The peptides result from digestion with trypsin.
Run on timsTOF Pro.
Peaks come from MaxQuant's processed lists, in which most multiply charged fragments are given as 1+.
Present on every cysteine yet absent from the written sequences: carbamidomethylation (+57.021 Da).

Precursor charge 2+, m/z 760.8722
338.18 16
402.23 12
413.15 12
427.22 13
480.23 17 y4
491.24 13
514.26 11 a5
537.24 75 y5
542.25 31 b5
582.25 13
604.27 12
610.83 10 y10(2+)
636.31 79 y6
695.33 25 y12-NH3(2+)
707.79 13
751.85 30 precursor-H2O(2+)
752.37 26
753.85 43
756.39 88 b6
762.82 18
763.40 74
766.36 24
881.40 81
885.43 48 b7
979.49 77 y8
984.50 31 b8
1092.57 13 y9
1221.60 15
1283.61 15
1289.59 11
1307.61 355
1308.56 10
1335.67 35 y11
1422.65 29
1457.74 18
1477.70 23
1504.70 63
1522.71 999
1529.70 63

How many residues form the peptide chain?
The peptide has 13 residues.

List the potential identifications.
{"NADQLK[hydroxyisobutyryl]EVGM[Oxidation]ASR": "90%"}

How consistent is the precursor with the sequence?
Theoretical m/z = 760.8723, thus error = -0.1 ppm.

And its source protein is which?
Sodium-dependent phosphate transport protein 2C (Slc34a3, Q80SU6), residues 52 to 64.

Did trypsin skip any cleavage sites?
Missed sites: 0.

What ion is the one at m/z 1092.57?
The peak at m/z 1092.57 belongs to y9, i.e. the last 9 residues (LKEVGMASR), charge 1+.